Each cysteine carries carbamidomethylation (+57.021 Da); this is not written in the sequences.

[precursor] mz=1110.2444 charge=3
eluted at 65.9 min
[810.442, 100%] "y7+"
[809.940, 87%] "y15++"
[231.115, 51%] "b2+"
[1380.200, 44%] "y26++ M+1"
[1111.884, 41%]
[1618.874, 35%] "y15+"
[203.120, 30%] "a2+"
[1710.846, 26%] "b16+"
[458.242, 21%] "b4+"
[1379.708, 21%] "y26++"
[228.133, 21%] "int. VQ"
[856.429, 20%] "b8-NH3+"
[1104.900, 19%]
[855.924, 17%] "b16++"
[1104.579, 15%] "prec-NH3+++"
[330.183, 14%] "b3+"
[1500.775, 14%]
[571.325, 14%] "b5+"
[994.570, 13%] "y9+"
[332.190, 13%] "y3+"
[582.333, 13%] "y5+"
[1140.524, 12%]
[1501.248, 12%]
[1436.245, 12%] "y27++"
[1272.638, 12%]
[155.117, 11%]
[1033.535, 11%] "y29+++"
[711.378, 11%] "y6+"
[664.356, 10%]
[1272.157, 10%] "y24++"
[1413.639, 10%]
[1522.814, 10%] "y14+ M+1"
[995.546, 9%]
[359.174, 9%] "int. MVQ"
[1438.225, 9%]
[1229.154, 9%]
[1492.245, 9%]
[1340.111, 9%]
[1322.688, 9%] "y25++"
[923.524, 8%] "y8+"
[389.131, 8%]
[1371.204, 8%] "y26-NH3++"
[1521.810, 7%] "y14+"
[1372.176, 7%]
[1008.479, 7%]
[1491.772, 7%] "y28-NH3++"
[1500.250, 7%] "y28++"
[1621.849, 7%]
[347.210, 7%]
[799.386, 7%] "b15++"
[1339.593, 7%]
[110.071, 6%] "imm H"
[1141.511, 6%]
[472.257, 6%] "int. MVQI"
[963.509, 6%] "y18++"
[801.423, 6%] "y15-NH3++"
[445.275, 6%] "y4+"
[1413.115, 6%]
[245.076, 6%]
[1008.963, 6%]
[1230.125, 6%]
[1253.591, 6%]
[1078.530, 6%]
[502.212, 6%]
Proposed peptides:
1. VMVQINTSGEESKHGLPPSETIAIVEHINAK (high)
PTMs: none | Chemical formula: C144H238N40O48S | Protein: Pyridoxal phosphate homeostasis protein (PLPBP, O94903) | Location: 141-171 | Species: Homo sapiens | Order not fixed by the main ion series: V1-M2, S8-K13, H14-G15, P18-I22, N29-K31

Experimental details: In terms of species, the sample is from Homo sapiens. Proteins were digested with trypsin. Fragmented by HCD.